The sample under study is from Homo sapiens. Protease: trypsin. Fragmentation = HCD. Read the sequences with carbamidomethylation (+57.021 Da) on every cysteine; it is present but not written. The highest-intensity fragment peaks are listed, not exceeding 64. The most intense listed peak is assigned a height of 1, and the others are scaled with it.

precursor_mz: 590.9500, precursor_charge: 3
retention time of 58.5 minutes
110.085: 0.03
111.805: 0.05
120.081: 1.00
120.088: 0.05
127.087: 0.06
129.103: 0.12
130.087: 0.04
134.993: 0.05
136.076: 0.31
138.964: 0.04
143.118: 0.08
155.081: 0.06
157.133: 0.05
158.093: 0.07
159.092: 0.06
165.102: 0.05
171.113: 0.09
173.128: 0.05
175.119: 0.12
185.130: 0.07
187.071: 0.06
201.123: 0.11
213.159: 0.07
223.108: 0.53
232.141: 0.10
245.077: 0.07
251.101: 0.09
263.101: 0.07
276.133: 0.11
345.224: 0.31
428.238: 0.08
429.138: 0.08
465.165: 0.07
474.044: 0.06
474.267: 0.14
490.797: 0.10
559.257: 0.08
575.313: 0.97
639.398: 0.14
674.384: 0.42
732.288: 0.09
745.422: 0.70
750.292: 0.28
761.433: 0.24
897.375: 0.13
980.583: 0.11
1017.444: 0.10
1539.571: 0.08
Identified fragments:
ion	m/z
imm. F	120.081
AV-CO internal	143.118
y1-NH3	158.093
AV internal	171.113
VT-CO internal	173.128
y1	175.119
GE internal	187.071
VT internal	201.123
y2	232.141
b2	263.101
FQ internal	276.133
y3	345.224
y8-H2O++	428.238
b4	465.165
y4	474.267
y5	575.313
y6	674.384
b7-H2O	732.288
y7	745.422
b7	750.292
Likeliest peptide: FDSDVGEFQAVTELGR as its M+1 isotope 0.90
Modifications: none
Molecular formula: C77H116N20O28
Matched intensity: 63%
Bonds covered: 10 of 15
Residues whose order the peaks leave open: F1-D2, S3-D4, V5-E7, F8-Q9